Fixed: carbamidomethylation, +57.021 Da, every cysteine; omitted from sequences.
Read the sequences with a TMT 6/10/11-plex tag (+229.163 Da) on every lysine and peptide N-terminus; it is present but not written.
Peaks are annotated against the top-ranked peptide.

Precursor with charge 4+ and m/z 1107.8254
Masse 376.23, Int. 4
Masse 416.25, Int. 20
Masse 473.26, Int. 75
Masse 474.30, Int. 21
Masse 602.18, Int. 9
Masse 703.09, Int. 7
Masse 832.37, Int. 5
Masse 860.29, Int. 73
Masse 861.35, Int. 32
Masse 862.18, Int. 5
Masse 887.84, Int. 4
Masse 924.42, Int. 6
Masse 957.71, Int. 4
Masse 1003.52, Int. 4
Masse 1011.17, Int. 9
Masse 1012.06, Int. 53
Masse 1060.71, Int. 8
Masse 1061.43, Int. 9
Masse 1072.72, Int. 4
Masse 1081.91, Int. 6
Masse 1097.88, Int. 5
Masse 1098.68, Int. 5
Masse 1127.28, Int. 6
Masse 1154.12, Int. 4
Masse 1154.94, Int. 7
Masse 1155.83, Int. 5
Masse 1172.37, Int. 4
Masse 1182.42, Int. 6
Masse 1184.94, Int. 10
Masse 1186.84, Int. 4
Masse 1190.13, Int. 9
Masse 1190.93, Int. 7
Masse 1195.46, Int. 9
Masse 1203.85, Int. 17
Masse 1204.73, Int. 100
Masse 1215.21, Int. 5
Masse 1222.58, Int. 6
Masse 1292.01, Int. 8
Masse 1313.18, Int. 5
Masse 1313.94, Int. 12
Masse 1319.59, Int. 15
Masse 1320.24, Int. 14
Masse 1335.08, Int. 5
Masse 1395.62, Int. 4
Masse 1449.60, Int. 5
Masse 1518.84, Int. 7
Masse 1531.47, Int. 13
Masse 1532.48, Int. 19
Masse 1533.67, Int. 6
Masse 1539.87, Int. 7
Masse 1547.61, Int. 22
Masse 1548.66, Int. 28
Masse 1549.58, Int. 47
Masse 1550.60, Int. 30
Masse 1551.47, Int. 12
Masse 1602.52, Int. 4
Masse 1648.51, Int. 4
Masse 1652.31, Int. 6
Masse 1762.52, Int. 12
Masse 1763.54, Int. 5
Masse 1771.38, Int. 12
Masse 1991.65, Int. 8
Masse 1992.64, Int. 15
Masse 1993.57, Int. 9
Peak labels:
376.23,y1
473.26,y2
602.18,y3
1061.43,y17++
1292.01,y21++
416.25,b2
860.29,b6
957.71,b7
1097.88,b18++
1203.85,b20++
1602.52,b28++
1190.13,y19-H2O++
474.30,y2 isotope
861.35,b6 isotope
ID: SVPPSYPPPQDPLNQGQYLVPDGIAQSQVFEFTEPK
Confidence: fairly high
Molecular formula: C198[13C]8H309N45[15N]2O61 | Theoretical neutral mass: 4427.2731 Da | Mass error: -0.1 ppm | Cleavages seen: 11 of 35 | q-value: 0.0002

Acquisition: Species: Mus musculus. Digestion was done with trypsin. The technique used to fragment the peptides was CID. The fragment scans are low resolution (about ±0.5 m/z).